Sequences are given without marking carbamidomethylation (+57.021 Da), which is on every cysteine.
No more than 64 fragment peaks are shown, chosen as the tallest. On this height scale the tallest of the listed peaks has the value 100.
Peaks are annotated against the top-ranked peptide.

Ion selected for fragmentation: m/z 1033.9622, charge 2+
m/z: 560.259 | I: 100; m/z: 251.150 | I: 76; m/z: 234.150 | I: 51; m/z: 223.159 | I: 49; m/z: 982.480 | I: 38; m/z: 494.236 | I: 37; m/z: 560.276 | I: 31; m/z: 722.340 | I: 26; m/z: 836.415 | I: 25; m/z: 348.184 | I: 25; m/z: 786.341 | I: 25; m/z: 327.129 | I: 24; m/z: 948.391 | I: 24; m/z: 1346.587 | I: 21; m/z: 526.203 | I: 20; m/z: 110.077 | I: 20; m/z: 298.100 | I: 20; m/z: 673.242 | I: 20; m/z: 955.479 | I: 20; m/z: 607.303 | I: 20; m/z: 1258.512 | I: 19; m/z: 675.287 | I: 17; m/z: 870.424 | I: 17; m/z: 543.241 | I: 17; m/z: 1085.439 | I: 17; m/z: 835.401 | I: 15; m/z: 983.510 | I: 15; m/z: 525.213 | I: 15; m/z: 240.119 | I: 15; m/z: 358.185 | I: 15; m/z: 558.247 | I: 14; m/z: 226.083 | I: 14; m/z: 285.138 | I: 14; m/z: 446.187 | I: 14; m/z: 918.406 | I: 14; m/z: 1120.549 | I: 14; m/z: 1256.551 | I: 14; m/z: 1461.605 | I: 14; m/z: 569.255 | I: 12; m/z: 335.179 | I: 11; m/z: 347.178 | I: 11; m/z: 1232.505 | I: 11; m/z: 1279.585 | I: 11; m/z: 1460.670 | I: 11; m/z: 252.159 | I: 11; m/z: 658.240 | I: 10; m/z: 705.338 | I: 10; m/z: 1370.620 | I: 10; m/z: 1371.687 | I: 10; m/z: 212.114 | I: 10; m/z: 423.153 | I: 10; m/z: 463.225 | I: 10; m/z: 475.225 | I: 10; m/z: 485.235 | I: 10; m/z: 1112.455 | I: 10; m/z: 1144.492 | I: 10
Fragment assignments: {"y(5)": 560.276, "y(6)": 675.287, "y(8)": 948.391, "y(9)^2": 543.241, "y(12)": 1460.670, "b(2)": 251.150, "b(4)": 494.236, "b(6)": 722.340, "b(8)": 982.480, "b(10)": 1279.585, "y(4)-NH3": 446.187, "b(3)-H2O": 347.178, "a(2)": 223.159, "DPN internal": 327.129, "LFHC internal": 558.247}
Peptide call: HLNEIDLFHCIDPNDSK [99%]
Modifications: only the fixed ones
Formula: C89H135N25O30S
Mass error: -20.7 ppm
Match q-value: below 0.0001
Source protein: Prostaglandin E synthase 3 (PTGES3, Q15185)
Residues: 49-65
Observed mass: 2065.910 Da
Order not fixed by the main ion series: H1-L2, N3-E4, L7-F8, P13-K17

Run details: Taxon: Homo sapiens. The peptides result from digestion with trypsin. The experiment used TripleTOF 5600 as its mass spectrometer.